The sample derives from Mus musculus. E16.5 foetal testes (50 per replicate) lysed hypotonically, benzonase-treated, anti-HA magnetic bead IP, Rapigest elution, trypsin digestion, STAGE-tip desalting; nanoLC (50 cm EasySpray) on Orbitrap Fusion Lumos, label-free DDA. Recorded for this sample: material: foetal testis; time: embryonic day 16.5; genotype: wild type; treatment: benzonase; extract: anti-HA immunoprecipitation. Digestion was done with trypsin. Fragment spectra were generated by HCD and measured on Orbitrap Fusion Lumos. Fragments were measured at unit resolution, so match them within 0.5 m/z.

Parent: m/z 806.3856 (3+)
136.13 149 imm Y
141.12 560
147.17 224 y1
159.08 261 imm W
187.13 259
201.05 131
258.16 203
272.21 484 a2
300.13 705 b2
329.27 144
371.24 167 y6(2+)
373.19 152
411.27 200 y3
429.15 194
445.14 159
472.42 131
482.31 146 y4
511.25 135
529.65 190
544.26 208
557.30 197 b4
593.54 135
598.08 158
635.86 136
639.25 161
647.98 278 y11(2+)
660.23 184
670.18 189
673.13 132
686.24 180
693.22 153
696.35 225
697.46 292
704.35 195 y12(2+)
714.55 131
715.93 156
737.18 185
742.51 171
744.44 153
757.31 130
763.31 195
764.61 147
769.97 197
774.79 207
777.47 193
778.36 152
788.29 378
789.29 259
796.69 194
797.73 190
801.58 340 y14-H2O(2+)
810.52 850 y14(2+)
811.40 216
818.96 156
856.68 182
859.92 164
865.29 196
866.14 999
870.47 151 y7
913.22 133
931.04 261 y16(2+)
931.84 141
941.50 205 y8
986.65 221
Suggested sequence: IWEQIQPDLHTN(deam)AEC(cam)VATYK
Confidence in the match: 95%
Theoretical neutral mass: 2416.1369 Da
Mass error: -0.8 ppm
Explained intensity: 33%
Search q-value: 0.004
Protein match: Aminoacyl tRNA synthase complex-interacting multifunctional protein 1 (Aimp1, P31230)
Position in protein: 268-287
Taxon: Mus musculus
Residues whose order the peaks leave open: I1-W2, E3-Q4, I5-Q6, P7-D8, H10-N12, C15-V16, T18-Y19